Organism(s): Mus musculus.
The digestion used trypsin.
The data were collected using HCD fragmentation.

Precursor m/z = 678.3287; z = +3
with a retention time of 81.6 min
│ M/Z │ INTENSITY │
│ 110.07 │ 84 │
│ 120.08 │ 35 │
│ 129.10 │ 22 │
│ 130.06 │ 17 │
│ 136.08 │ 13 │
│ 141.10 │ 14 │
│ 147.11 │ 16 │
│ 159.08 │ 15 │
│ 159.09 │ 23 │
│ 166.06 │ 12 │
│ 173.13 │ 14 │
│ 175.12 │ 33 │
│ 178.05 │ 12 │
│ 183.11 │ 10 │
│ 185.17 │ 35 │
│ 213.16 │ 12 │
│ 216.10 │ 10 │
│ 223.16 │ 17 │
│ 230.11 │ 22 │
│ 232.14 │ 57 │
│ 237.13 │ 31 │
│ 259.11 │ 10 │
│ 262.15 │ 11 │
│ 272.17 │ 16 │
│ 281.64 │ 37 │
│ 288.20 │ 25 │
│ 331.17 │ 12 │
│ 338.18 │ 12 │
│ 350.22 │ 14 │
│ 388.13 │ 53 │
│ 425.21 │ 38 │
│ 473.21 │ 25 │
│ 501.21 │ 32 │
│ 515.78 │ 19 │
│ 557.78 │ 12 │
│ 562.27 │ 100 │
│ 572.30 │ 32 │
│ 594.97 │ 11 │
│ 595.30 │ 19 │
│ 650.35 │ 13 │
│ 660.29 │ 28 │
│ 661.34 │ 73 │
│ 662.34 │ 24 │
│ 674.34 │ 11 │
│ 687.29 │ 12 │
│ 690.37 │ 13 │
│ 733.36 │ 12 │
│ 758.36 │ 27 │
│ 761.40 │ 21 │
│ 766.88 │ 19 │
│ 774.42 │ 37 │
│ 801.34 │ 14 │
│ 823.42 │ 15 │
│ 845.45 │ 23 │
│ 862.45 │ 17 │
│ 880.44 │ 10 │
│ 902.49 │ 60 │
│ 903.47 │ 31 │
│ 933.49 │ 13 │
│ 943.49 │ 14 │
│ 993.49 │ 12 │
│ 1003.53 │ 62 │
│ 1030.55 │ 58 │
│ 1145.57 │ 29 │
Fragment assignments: {"175.12": "y1", "338.18": "y2", "425.21": "y3", "562.27": "y4", "281.64": "y4++", "661.34": "y5", "331.17": "y5++", "774.42": "y6", "845.45": "y7", "902.49": "y8", "1003.53": "y9", "766.88": "y13++", "823.42": "y14++", "594.97": "y15+++", "388.13": "b3", "501.21": "b4", "687.29": "b5", "801.34": "b6", "557.78": "y10-NH3++", "758.36": "y13-NH3++", "473.21": "a4", "159.08": "int(TG)", "185.17": "int(LV-CO)", "213.16": "int(LV)", "216.10": "int(NT)", "230.11": "int(TQ)", "237.13": "int(VH)", "350.22": "int(VHI)", "110.07": "immonium H", "136.08": "immonium Y", "159.09": "immonium W", "595.30": "y15+++ M+1"}
First choice: C(triox)VHIWNTQTGALVHSYR
Match confidence: 85%
PTMs: trioxidation on C1 | Elemental formula: C88H133N27O27S | Mass error: +2.8 ppm | From protein: F-box-like/WD repeat-containing protein TBL1XR1 (Tbl1xr1, Q8BHJ5) | Residues: 465-481 | Protein's organism: Mus musculus | Measured neutral mass: 2031.964 Da | Residues whose order the peaks leave open: C1-V2, T7-Q8